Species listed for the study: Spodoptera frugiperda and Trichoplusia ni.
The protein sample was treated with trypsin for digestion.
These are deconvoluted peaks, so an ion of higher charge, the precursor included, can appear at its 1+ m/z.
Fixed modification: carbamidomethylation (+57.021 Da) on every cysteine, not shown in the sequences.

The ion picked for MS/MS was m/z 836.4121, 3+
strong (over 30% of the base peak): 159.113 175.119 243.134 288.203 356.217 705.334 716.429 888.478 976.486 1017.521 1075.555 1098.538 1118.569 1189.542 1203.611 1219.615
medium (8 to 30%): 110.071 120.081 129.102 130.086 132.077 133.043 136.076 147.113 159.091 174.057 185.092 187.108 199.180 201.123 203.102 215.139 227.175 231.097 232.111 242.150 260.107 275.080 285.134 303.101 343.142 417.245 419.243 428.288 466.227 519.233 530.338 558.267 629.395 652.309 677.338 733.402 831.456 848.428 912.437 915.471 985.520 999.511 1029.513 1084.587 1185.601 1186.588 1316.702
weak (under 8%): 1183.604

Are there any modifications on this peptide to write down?
Yes, record deamidation on N16.

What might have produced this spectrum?
SVYAHFPINCVTTEGN[+0.9840]SVIEIR
P(correct): 0.99

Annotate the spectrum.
[(175.119, "y(1)"), (288.203, "y(2)"), (417.245, "y(3)"), (629.395, "y(5)"), (716.429, "y(6)"), (831.456, "y(7)"), (888.478, "y(8)"), (1017.521, "y(9)"), (1118.569, "y(10)"), (1219.615, "y(11)"), (187.108, "b(2)"), (558.267, "b(5)"), (705.334, "b(6)"), (915.471, "b(8)"), (1029.513, "b(9)"), (1189.542, "b(10)"), (999.511, "y(9)-H2O"), (159.113, "a(2)"), (677.338, "a(6)"), (185.092, "internal TT-H2O"), (201.123, "internal VT"), (203.102, "internal TT"), (215.139, "internal IE-CO"), (231.097, "internal TE"), (232.111, "internal CV-CO"), (243.134, "internal IE"), (260.107, "internal CV"), (275.080, "internal NC"), (285.134, "internal HF"), (356.217, "internal IEI"), (519.233, "internal YAHF"), (110.071, "imm(H)"), (120.081, "imm(F)"), (133.043, "imm(C(cam))"), (136.076, "imm(Y)")]

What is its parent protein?
Large ribosomal subunit protein uL6 (RpL9, Q963B7, Spodoptera frugiperda), residues 92 to 113.

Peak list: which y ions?
y1, y2, y3, y5, y6, y7, y8, y9, y10 and y11.